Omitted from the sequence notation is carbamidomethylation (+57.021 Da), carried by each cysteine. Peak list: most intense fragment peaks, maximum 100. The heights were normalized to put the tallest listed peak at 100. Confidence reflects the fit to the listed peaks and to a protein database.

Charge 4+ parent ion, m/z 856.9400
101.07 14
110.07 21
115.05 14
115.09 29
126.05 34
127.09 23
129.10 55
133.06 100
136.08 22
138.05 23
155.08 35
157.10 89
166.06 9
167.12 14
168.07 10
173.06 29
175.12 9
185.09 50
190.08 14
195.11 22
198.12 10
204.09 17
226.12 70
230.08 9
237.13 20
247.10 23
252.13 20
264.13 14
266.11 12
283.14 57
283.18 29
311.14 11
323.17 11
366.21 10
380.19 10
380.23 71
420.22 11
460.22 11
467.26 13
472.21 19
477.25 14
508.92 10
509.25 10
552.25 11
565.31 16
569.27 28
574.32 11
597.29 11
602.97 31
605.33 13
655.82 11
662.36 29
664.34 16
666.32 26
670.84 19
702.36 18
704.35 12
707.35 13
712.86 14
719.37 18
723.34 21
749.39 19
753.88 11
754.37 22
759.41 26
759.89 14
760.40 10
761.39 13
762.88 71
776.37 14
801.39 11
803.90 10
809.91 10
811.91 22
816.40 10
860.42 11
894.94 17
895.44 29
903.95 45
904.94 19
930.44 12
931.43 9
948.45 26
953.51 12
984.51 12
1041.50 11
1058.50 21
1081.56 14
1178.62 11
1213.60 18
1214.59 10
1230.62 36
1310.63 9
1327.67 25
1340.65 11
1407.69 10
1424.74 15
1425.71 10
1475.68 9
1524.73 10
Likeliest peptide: SPPGKPQGPPPQGGNQPQGPPPPPGKPQGPPPQGGN
Assignment confidence: fairly high
Lower-ranked matches: none in contention
Elemental formula: C151H230N46O46 | Theoretical neutral mass: 3423.7072 Da | Error: +6.9 ppm | Matched intensity: 61% | Bond coverage: 16 of 35
Annotation: 133.06 = y1, 157.10 = a2, 762.88 = b16²⁺, 380.23 = int PPGK, 226.12 = int PQ, 283.14 = int PQG, 185.09 = b2, 903.95 = b19²⁺, 1230.62 = y13, 155.08 = int PG, 283.18 = int PGK, 173.06 = y2-NH3, 895.44 = b19-NH3²⁺, 569.27 = y6, 666.32 = y7, 948.45 = y10, 1327.67 = y14, 247.10 = y3, 127.09 = int PG-CO, 754.37 = b16-NH3²⁺, 195.11 = int PP, 723.34 = y8, 252.13 = int PPG, 749.39 = b8, 1213.60 = y13-NH3, 894.94 = b19-H2O²⁺, 664.34 = y14²⁺, 565.31 = int PGKPQG, 1424.74 = y15, 167.12 = int PP-CO, 115.05 = y1-H2O, 264.13 = b3-H2O, 712.86 = y15²⁺, 190.08 = y2, 101.07 = immonium Q, 761.39 = y16²⁺, 467.26 = b5, 704.35 = y15-NH3²⁺, 552.25 = y6-NH3, 655.82 = y14-NH3²⁺, 420.22 = int PPPQ, 323.17 = int PPQ, 753.88 = b16-H2O²⁺, 809.91 = y17²⁺, 198.12 = int PQ-CO, 380.19 = int PQGP, 1407.69 = y15-NH3, 230.08 = y3-NH3, 931.43 = y10-NH3

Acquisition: This one is from Homo sapiens. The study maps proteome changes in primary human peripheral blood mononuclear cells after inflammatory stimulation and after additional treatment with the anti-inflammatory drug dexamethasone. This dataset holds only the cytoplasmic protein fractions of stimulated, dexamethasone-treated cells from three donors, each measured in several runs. Sample conditions: material: peripheral blood mononuclear cells; treatment: inflammatory stimulation plus dexamethasone; extract: cytoplasmic proteins. Fragmented using HCD.